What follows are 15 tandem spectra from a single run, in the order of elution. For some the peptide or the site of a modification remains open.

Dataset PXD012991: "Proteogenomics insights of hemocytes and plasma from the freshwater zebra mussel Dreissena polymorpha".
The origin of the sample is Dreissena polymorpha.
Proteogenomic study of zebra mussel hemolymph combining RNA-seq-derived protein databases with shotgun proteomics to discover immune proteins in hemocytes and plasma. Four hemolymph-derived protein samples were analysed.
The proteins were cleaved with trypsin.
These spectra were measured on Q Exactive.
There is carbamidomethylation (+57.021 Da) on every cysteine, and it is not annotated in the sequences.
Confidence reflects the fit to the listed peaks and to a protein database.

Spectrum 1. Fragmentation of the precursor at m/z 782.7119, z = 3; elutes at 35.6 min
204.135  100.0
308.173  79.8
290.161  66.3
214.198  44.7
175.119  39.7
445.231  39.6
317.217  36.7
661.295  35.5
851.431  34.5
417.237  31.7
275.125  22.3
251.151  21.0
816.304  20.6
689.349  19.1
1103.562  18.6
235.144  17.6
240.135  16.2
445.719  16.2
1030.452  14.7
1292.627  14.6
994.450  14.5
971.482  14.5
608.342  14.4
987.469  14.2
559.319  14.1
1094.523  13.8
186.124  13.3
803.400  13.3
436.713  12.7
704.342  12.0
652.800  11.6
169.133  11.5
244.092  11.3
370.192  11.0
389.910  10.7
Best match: GIHHLMNSVNM[Oxidation]DKDQYQLGK isolated at M+2
Certainty: 95%
Next best: nothing close
Mods: oxidation on M11
Precursor neutral mass: 2345.114 Da (M+2 peak)
Explained peaks:
ion	m/z
y2	204.14
y3	317.22
y5	608.34
y7	851.43
b3	308.17
b4	445.23
b6	689.35
b7	803.40
b8++	445.72
y2-H2O	186.12
b3-H2O	290.16
b8-H2O++	436.71
b9-H2O	971.48
a4	417.24
internal DQ	244.09
internal IH	251.15
internal HH	275.13

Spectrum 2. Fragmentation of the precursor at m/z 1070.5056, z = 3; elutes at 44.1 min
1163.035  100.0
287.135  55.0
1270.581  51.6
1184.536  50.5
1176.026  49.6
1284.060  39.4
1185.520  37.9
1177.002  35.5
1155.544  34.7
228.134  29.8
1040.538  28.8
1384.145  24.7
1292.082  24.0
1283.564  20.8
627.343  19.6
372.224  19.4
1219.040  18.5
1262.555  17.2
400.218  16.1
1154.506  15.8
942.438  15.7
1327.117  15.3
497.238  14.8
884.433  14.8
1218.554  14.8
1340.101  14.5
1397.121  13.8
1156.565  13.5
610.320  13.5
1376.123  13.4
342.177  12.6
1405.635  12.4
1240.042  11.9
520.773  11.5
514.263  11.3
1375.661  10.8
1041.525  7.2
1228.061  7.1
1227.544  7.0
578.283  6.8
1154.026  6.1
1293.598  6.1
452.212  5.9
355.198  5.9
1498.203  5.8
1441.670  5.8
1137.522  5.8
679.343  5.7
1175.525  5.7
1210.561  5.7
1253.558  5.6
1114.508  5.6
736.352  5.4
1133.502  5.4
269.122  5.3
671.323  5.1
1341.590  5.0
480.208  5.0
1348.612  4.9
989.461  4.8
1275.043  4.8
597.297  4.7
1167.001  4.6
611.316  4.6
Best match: no peptide assigned
Precursor neutral mass: 3208.495 Da

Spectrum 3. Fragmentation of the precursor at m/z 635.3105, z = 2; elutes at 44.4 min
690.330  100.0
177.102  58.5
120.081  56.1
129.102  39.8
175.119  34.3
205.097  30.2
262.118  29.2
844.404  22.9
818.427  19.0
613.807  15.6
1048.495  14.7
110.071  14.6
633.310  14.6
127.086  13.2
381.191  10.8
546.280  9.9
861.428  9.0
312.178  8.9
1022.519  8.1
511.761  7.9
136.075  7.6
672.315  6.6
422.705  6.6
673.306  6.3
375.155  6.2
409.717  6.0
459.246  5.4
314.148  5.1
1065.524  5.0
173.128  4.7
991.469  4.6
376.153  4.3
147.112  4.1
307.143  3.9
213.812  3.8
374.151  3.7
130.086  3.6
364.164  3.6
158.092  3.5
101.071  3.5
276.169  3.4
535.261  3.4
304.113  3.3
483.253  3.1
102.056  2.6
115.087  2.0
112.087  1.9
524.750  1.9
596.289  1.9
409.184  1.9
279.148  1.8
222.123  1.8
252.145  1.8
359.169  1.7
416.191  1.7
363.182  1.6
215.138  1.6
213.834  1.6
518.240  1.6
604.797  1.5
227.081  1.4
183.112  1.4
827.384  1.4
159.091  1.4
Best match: GFGFK[Carbamyl]GSSFHR
Certainty: 85%
Next best: nothing close
Mods: carbamylation on K5
Precursor mass error: +1.1 ppm
Precursor neutral mass: 1268.606 Da
Explained peaks:
ion	m/z
y1	175.12
y2	312.18
y3	459.25
y4	546.28
y5	633.31
y6	690.33
y7	861.43
y9	1065.52
b2	205.10
b3	262.12
b4	409.18
y1-NH3	158.09
y6-H2O	672.32
y6-NH3	673.31
y7-NH3	844.40
y7-NH3++	422.71
y8-NH3	991.47
y9-NH3	1048.50
y9-NH3++	524.75
a2	177.10
a4	381.19
Imm-H	110.07
Imm-R-NH3	112.09
Imm-F	120.08

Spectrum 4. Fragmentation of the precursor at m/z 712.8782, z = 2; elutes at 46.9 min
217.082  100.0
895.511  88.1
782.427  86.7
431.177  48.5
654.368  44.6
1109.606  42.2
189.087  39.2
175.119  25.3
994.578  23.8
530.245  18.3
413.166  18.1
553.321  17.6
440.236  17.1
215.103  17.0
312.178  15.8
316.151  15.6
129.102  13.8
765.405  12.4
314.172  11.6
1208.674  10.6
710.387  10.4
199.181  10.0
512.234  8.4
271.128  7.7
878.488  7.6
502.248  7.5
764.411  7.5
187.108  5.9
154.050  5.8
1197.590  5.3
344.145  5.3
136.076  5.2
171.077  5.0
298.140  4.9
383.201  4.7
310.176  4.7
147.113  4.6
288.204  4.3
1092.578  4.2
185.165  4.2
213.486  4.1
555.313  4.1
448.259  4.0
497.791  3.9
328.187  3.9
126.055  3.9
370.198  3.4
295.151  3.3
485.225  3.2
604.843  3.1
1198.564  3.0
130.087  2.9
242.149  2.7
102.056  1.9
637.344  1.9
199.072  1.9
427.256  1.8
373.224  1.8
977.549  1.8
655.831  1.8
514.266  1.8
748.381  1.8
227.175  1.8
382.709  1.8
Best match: ILDDEKPVGFYK isolated at M+1
Certainty: 65%
Next best: nothing close
Precursor neutral mass: 1423.742 Da (M+1 peak)
Explained peaks:
ion	m/z
y1	147.11
y2	310.18
y4	514.27
y6	710.39
y11++	655.83
b2	227.18
y1-H2O	129.10
y1-NH3	130.09
a2	199.18
Imm-E	102.06
Imm-Y	136.08

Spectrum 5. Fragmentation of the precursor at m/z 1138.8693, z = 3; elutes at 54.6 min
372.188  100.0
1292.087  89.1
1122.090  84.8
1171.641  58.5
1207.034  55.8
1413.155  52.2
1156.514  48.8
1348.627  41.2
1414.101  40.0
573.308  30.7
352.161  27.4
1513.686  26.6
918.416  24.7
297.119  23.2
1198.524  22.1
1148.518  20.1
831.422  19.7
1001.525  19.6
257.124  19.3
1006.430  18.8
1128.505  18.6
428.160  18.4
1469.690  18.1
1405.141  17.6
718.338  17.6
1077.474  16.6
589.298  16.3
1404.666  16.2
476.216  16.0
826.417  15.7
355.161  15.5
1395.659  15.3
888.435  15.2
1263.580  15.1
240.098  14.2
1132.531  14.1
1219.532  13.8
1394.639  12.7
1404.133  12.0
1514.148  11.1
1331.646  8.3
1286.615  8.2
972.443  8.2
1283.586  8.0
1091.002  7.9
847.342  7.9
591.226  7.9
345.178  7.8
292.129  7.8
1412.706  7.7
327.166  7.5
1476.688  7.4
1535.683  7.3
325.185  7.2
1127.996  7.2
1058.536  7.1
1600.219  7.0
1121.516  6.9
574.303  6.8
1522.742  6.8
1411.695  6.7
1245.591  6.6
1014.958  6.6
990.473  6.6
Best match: SKEMIELGITGPEAHEM[Oxidation]CRPEEVEGEAVNR isolated at M+1
Certainty: 85%
Next best: nothing close
Mods: oxidation on M17
Precursor neutral mass: 3413.586 Da (M+1 peak)
Explained peaks:
ion	m/z
y17++	1014.96
y19++	1128.00
y20++	1156.51
y21++	1207.03
y22++	1263.58
y23++	1292.09
y24++	1348.63
y25++	1413.16
y26++	1469.69
b3	345.18
b4	476.22
b5	589.30
b6	718.34
b7	831.42
b8	888.44
b9	1001.53
b27++	1513.69
y21-NH3++	1198.52
y23-NH3++	1283.59
y25-H2O++	1404.13
b3-H2O	327.17
b18-H2O++	1006.43
b25-NH3++	1405.14
parent-H2O+++	1132.53
internal GPEA	355.16
y19++ iso1	1128.51

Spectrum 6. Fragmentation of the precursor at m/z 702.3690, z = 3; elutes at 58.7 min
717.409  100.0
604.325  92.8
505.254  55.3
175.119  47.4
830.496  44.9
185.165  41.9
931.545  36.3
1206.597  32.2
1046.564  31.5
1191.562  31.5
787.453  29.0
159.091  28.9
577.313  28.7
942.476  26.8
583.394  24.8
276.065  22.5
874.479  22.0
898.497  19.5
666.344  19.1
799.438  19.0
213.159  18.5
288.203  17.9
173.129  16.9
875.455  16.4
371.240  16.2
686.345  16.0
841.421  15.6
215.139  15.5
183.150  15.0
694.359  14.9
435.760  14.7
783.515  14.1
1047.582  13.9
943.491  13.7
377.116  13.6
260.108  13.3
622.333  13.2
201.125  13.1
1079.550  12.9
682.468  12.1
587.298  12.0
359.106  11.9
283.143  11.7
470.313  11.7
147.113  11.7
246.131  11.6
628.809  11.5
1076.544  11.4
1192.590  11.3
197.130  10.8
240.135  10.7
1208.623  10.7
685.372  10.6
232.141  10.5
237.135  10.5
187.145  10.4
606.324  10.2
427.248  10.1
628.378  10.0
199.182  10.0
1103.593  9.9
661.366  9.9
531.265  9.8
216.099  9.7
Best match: NGKKEELVCDTLLVCIGR isolated at M+1
Certainty: 99%
Next best: nothing close
Mods: only the fixed ones
Precursor neutral mass: 2104.085 Da (M+1 peak)
Explained peaks:
ion	m/z
y1	175.12
y2	232.14
y4	505.25
y5	604.33
y6	717.41
y7	830.50
y8	931.55
y9	1046.56
y10	1206.60
b6	686.35
b7	799.44
b8	898.50
b12++	694.36
y5-NH3	587.30
b3-NH3	283.14
b11-H2O++	628.81
internal LV-CO	185.17
internal TL-CO	187.15
internal TL-H2O	197.13
internal LV	213.16
internal TL	215.14
internal VC	260.11
internal CD	276.07
internal CDT	377.12

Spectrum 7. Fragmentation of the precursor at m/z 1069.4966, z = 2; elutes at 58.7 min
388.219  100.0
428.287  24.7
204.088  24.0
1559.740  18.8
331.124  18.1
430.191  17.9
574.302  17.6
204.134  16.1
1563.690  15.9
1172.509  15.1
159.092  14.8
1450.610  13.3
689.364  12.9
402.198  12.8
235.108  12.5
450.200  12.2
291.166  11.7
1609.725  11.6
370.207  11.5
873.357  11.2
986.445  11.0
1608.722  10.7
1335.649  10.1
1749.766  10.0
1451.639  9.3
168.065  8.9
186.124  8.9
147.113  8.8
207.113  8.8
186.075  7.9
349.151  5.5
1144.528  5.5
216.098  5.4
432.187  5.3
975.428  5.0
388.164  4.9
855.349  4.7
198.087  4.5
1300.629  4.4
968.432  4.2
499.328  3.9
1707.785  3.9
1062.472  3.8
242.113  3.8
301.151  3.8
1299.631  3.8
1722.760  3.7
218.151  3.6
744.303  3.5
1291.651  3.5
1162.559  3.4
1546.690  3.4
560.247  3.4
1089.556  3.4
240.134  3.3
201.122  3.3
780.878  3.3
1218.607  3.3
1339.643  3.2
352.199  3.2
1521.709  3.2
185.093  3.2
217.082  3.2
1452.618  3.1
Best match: SFNTQPYHSCVELWPSGK isolated at M+1
Certainty: 99%
Next best: nothing close
Mods: only the fixed ones
Precursor neutral mass: 2136.979 Da (M+1 peak)
Explained peaks:
ion	m/z
y1	147.11
y2	204.13
y3	291.17
y4	388.22
y5	574.30
y10	1162.56
y11	1299.63
y13	1559.74
b2	235.11
b3	349.15
b4	450.20
b8	975.43
b9	1062.47
b12	1450.61
b13	1563.69
b14	1749.77
y2-H2O	186.12
y4-H2O	370.21
b4-H2O	432.19
b5-H2O	560.25
a2	207.11
internal PS	185.09
internal NT-H2O	198.09
internal NT	216.10
internal PSG	242.11
internal YHS	388.16
Imm-W	159.09
y11 iso1	1300.63

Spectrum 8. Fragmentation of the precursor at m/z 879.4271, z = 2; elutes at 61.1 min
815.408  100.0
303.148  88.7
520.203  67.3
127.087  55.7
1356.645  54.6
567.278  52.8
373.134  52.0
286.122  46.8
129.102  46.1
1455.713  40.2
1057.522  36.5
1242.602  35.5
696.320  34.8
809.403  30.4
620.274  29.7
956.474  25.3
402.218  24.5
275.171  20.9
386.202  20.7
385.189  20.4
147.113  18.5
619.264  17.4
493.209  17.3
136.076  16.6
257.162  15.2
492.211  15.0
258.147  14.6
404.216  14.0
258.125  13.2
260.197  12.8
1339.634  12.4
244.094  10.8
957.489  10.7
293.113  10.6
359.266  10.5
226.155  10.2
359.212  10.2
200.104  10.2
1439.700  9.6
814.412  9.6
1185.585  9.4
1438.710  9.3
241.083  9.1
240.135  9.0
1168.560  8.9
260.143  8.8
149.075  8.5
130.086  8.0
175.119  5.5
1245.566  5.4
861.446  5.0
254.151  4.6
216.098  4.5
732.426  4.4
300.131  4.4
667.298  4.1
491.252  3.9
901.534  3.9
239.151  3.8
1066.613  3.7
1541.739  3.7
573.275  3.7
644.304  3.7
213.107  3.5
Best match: MK[Carbamyl]VNGQTFLEYEQK
Certainty: 90%
Next best: nothing close
Mods: carbamylation on K2
Precursor mass error: -3.3 ppm
Precursor neutral mass: 1756.840 Da
Explained peaks:
ion	m/z
y1	147.11
y2	275.17
y3	404.22
y4	567.28
y5	696.32
y6	809.40
y7	956.47
y8	1057.52
y9	1185.59
y10	1242.60
y11	1356.65
y12	1455.71
b2	303.15
b3	402.22
y1-H2O	129.10
y1-NH3	130.09
y2-H2O	257.16
y2-NH3	258.15
y3-H2O	386.20
y9-NH3	1168.56
b2-NH3	286.12
b3-NH3	385.19
internal EY	293.11
internal NGQ	300.13
internal TFLE	491.25
Imm-Y	136.08

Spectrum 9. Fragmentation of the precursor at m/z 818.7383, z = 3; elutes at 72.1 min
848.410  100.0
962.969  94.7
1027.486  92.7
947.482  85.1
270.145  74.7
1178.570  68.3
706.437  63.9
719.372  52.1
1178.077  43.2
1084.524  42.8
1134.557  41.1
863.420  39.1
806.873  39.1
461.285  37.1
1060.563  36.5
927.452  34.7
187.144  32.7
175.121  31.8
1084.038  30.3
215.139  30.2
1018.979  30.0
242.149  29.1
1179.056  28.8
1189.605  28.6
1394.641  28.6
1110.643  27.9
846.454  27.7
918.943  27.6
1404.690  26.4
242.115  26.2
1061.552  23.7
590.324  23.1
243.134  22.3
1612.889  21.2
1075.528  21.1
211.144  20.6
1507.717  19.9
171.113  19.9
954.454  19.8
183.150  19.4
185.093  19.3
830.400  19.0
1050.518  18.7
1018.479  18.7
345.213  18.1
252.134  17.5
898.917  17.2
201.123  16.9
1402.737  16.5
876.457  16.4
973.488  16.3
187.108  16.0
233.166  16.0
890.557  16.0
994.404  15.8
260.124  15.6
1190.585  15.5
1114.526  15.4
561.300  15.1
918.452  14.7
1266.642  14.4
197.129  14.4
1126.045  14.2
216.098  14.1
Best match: VSTLEAQLADSQELVEEETRGK plus a sodium ion in place of a proton (+21.982 Da), site not determined
Certainty: 90%
Next best: nothing close
Precursor neutral mass: 2453.193 Da
Explained peaks:
ion	m/z
y4	461.29
y5	590.32
y6	719.37
y7	848.41
y8	947.48
y9	1060.56
y10	1189.61
y12	1404.69
y14++	806.87
y15++	863.42
y16++	927.45
y17++	962.97
y18++	1027.49
y19++	1084.04
y20++	1134.56
y21++	1178.08
b2	187.11
b10	1050.52
b13	1394.64
b14	1507.72
b20++	1126.05
y7-H2O	830.40
y16-H2O++	918.45
y16-NH3++	918.94
y17-NH3++	954.45
y18-H2O++	1018.48
y18-NH3++	1018.98
y19-NH3++	1075.53
b3-H2O	270.15
internal TL-CO	187.14
internal TL-H2O	197.13
internal TL	215.14
internal SQ	216.10
internal QL	242.15
internal LE	243.13
y21++ iso1	1178.57

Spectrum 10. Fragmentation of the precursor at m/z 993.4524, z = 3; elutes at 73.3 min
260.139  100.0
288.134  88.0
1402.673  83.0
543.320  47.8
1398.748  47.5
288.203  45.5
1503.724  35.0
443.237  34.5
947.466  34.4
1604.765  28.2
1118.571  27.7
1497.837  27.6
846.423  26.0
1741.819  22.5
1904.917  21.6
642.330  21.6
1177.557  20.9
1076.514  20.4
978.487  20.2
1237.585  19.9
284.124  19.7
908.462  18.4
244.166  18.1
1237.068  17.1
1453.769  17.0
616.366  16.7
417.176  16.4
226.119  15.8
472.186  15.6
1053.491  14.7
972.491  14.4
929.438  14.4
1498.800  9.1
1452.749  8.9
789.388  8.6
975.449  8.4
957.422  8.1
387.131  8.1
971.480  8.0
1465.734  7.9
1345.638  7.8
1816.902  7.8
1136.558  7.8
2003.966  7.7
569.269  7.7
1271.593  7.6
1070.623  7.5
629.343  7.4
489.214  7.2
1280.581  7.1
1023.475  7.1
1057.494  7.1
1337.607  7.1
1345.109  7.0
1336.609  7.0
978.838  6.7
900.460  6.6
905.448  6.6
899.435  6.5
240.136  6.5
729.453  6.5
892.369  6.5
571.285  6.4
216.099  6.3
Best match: TWESPADWVYHTTPQTETGFAQPNGR isolated at M+2
Certainty: 99%
Next best: nothing close
Mods: none
Precursor neutral mass: 2977.335 Da (M+2 peak)
Explained peaks:
ion	m/z
y4	443.24
y5	571.29
y6	642.33
y7	789.39
y8	846.42
y9	947.47
y10	1076.51
y11	1177.56
y13	1402.67
y14	1503.72
y15	1604.77
y16	1741.82
y17	1904.92
y18	2003.97
y22++	1237.07
y23++	1280.58
y24++	1345.11
b2	288.13
b3	417.18
y23-H2O++	1271.59
y24-NH3++	1336.61
a2	260.14
internal PQ	226.12
internal PAD	284.12
internal PADWV	569.27

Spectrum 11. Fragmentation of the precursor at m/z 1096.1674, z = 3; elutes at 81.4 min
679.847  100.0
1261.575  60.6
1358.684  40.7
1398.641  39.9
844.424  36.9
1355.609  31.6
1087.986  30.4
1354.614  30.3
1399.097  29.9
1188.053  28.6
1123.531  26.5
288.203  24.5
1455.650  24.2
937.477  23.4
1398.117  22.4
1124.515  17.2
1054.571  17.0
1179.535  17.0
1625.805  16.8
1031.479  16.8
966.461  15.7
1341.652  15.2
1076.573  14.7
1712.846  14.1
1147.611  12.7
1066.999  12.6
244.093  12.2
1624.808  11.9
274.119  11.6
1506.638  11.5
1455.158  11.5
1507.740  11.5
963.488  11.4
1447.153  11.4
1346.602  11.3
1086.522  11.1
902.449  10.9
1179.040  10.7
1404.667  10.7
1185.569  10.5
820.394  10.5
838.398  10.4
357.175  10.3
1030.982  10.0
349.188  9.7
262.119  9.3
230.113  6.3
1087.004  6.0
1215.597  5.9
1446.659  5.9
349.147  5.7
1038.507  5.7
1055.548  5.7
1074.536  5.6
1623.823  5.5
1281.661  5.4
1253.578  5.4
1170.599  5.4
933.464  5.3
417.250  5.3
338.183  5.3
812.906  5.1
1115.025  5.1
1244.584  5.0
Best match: ASAFNSWFENAEEDLTDPVRCNSVEEIR isolated at M+1
Certainty: 85%
Next best: nothing close
Mods: only the fixed ones
Precursor neutral mass: 3285.480 Da (M+1 peak)
Explained peaks:
ion	m/z
y2	288.20
y3	417.25
y11	1358.68
y11++	679.85
y14++	844.42
y16++	966.46
y17++	1030.98
y19++	1123.53
y20++	1188.05
y21++	1261.58
y22++	1354.61
y23++	1398.12
y24++	1455.16
b3	230.11
y11-NH3	1341.65
y19-NH3++	1115.03
y20-H2O++	1179.04
y20-NH3++	1179.54
y24-NH3++	1446.66
internal EN	244.09
internal FN	262.12
internal SW	274.12
y17++ iso1	1031.48
y24-NH3++ iso1	1447.15
y24++ iso1	1455.65

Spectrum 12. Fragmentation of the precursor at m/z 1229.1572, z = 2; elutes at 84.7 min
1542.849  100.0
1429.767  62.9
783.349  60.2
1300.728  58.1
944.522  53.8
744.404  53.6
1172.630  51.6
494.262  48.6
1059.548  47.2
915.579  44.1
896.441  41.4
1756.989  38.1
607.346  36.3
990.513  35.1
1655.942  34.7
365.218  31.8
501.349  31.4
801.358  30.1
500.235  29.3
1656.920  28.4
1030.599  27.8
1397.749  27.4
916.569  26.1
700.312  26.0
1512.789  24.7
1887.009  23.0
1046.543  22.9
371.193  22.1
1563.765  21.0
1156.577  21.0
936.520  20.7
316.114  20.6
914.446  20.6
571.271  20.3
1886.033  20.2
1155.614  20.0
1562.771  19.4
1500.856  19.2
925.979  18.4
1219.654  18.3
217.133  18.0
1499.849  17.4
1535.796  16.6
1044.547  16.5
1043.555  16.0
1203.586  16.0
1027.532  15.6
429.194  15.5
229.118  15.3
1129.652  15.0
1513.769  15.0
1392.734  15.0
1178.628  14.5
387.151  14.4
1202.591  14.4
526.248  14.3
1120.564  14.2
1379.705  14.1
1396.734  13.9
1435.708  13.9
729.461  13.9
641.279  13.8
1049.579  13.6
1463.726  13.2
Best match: AALDEAETILEKIDSLHLEFAK isolated at M+1
Certainty: 99%
Next best: nothing close
Mods: none
Precursor neutral mass: 2456.300 Da (M+1 peak)
Explained peaks:
ion	m/z
y3	365.22
y4	494.26
y5	607.35
y6	744.40
y8	944.52
y9	1059.55
y10	1172.63
y11	1300.73
y12	1429.77
y13	1542.85
y14	1655.94
y15	1756.99
y16	1886.03
y18++	1043.56
b4	371.19
b5	500.24
b6	571.27
b7	700.31
b8	801.36
b9	914.45
b10	1027.53
b11	1156.58
b13	1397.75
b14	1512.79
b19++	1046.54
b8-H2O	783.35
b9-H2O	896.44
parent-H2O++	1219.65
internal LD	229.12
internal DEA	316.11

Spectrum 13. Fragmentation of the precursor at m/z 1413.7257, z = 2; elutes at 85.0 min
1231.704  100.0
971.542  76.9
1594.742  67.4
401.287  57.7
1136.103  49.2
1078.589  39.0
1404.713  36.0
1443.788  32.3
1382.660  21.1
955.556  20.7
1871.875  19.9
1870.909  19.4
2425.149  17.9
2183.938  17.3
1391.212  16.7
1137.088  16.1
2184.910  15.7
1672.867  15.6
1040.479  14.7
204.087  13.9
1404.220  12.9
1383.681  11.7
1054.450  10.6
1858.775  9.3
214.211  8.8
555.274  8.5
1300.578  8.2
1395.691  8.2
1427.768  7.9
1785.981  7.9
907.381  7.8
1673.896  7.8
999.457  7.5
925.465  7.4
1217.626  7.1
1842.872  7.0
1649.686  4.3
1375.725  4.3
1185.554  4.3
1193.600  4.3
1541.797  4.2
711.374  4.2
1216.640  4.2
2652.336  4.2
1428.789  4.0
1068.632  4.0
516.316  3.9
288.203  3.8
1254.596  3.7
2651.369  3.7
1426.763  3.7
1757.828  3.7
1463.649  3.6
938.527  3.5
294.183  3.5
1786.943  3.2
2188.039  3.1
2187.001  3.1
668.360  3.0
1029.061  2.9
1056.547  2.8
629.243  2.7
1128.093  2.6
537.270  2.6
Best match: YYLDDVDRITQPDYLPTLQDILR isolated at M+1
Certainty: 99%
Next best: nothing close
Mods: none
Precursor neutral mass: 2825.437 Da (M+1 peak)
Explained peaks:
ion	m/z
y2	288.20
y3	401.29
y4	516.32
y8	955.56
y9	1068.63
y10	1231.70
y12	1443.79
y14	1672.87
y15	1785.98
y16++	971.54
y17++	1029.06
y18++	1078.59
y19++	1136.10
y20++	1193.60
b8	1040.48
b10	1254.60
b11	1382.66
b13	1594.74
b14	1757.83
b15	1870.91
b20	2425.15
b22	2651.37
y8-NH3	938.53
y12-NH3	1426.76
parent-H2O++	1404.22
parent-NH3++	1404.71
internal PTLQD	555.27
internal PTLQDI	668.36
y12-NH3 iso1	1427.77

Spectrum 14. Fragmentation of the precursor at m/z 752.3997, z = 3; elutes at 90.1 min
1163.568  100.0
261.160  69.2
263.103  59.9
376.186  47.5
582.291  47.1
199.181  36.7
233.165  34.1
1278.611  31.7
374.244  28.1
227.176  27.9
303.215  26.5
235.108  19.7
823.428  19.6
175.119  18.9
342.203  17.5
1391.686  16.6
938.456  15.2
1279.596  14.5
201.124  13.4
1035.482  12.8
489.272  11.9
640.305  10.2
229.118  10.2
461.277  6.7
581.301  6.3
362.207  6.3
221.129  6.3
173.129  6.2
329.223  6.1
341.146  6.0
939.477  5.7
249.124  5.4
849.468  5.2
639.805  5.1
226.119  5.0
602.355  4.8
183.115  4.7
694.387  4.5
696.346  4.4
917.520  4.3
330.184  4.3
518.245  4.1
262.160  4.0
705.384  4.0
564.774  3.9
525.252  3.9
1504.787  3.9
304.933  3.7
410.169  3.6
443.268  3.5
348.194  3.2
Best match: FDLIFLILDPQDELYDRK isolated at M+2
Certainty: 99%
Next best: nothing close
Mods: none
Precursor neutral mass: 2254.177 Da (M+2 peak)
Explained peaks:
ion	m/z
y2	303.22
y4	581.30
y5	694.39
y6	823.43
y7	938.46
y9	1163.57
y9++	582.29
y10	1278.61
y10++	639.81
y11	1391.69
y11++	696.35
y12	1504.79
b2	263.10
b3	376.19
b4	489.27
y8-NH3++	525.25
a2	235.11
a3	348.19
a4	461.28
internal LI-CO	199.18
internal DL-CO	201.12
internal PQ	226.12
internal LI	227.18
internal DL	229.12
internal IF-CO	233.17
internal IF	261.16
internal DPQ	341.15
internal DLI	342.20
internal LIF	374.24
y10++ iso1	640.31

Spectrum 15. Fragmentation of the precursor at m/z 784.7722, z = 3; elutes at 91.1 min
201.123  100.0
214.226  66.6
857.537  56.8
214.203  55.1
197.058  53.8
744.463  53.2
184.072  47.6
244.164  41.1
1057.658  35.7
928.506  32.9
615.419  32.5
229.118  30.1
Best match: DLKETILDMAYSLIEAGIVKK isolated at M+2
Certainty: 90%
Next best: nothing close
Mods: none
Precursor neutral mass: 2351.295 Da (M+2 peak)
Explained peaks:
ion	m/z
y6	615.42
y7	744.46
y8	857.54
y10	1057.66
b2	229.12
b8	928.51
a2	201.12